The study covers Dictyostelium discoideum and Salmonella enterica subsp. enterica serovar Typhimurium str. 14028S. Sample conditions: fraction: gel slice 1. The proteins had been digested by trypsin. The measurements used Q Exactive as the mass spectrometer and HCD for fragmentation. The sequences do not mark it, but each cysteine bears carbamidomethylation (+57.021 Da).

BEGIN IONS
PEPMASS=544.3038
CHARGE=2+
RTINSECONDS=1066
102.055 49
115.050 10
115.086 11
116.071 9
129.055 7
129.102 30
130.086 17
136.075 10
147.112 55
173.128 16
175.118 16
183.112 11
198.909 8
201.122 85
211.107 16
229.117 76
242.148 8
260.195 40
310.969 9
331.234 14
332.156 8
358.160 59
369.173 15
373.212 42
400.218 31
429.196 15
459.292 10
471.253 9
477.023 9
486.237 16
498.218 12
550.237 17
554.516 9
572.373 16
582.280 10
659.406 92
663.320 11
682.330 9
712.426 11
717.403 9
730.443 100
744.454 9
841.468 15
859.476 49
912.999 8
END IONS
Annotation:
y1: 147.112
y2: 260.195
y3: 331.234
y4: 459.292
y5: 572.373
y6: 659.406
y7: 730.443
b2: 229.117
b3: 358.160
b4: 429.196
y1-H2O: 129.102
y1-NH3: 130.086
y7-H2O: 712.426
y8-H2O: 841.468
b2-H2O: 211.107
b5-H2O: 498.218
a2: 201.122
int LQ: 242.148
int ASLQ: 400.218
Imm-E: 102.055
Leading candidate: (+27.99)-SIEASLQAIK (85%) or S(+27.99)IEASLQAIK (5%)
Too few site-determining ions to place the modification firmly.
PTMs: formylation on the N-terminus
Formula: C47H82N12O17
Theoretical neutral mass: 1086.5921 Da
Matched intensity: 69%
Species: Dictyostelium discoideum
Order taken from the database: S1-I2